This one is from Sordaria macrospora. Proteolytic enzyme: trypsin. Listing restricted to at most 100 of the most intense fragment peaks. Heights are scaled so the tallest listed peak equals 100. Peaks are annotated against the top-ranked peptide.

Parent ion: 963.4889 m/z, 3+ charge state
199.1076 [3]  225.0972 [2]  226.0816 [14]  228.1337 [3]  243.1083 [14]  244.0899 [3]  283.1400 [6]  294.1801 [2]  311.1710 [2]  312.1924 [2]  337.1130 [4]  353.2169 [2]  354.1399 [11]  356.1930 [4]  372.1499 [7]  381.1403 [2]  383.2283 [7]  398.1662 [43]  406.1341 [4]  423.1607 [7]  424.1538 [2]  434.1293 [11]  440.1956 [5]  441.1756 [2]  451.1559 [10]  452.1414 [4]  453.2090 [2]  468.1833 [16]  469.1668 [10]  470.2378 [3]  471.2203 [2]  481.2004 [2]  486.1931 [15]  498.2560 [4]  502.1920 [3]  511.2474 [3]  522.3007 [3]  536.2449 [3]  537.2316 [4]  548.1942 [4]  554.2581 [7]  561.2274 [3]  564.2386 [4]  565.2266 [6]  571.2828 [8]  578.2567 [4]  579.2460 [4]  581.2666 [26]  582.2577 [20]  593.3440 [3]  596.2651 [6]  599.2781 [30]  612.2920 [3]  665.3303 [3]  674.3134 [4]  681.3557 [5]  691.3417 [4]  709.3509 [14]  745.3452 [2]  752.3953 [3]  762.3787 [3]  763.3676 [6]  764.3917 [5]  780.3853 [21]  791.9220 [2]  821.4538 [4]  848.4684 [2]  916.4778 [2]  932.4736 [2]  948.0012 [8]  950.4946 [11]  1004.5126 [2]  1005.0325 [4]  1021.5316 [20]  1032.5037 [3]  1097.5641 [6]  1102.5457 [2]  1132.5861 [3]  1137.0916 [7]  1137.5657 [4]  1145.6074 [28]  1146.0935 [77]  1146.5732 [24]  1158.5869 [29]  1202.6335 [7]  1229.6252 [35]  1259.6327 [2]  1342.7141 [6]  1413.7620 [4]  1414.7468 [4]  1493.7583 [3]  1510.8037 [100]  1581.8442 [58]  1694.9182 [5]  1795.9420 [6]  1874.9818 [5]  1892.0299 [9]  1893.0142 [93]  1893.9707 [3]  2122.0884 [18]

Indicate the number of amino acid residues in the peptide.
It has 27 residues.

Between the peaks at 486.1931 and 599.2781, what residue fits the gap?
Observed 113.0850, residue mass 113.0841, matched to leucine or isoleucine (L/I).

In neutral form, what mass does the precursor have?
It is 2887.445 Da, since (m/z − 1.00728) × 3 gives that value.

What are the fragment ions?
[(199.1076, "internal PT"), (226.0816, "b(2)-H2O"), (228.1337, "internal NL"), (243.1083, "internal NQ"), (244.0899, "b(2)"), (283.1400, "internal PAN"), (294.1801, "internal PTI-H2O"), (312.1924, "internal PTI"), (353.2169, "internal IAPA"), (354.1399, "b(3)-H2O"), (356.1930, "internal QNL"), (372.1499, "b(3)"), (383.2283, "internal PTIA"), (398.1662, "internal PAND"), (468.1833, "b(4)-H2O"), (469.1668, "b(4)-NH3"), (470.2378, "internal NQNL"), (486.1931, "b(4)"), (522.3007, "y(4)"), (571.2828, "y(10)-NH3++"), (581.2666, "b(5)-H2O"), (582.2577, "b(5)-NH3"), (593.3440, "y(5)"), (596.2651, "internal PANDPT"), (599.2781, "b(5)"), (821.4538, "y(7)"), (932.4736, "y(8)-H2O"), (950.4946, "y(8)"), (1004.5126, "y(19)++"), (1021.5316, "y(9)"), (1137.0916, "y(22)-NH3++"), (1145.6074, "y(22)++"), (1158.5869, "y(10)"), (1229.6252, "y(11)"), (1342.7141, "y(12)"), (1413.7620, "y(13)"), (1493.7583, "y(14)-NH3"), (1510.8037, "y(14)"), (1581.8442, "y(15)"), (1694.9182, "y(16)"), (1795.9420, "y(17)"), (1874.9818, "y(18)-H2O"), (1893.0142, "y(18)"), (2122.0884, "y(20)")]

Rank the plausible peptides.
ENQNLPANDPTIAPAIAHAEEVASFLR (confident)

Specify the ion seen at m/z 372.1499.
The identity of the m/z 372.1499 peak is b(3): the first 3 residues (ENQ), charge 1+.

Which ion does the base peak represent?
The peak at m/z 1510.8037 belongs to y(14), i.e. the last 14 residues (PAIAHAEEVASFLR), charge 1+.

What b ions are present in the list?
b2, b3, b4 and b5.

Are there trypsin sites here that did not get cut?
None.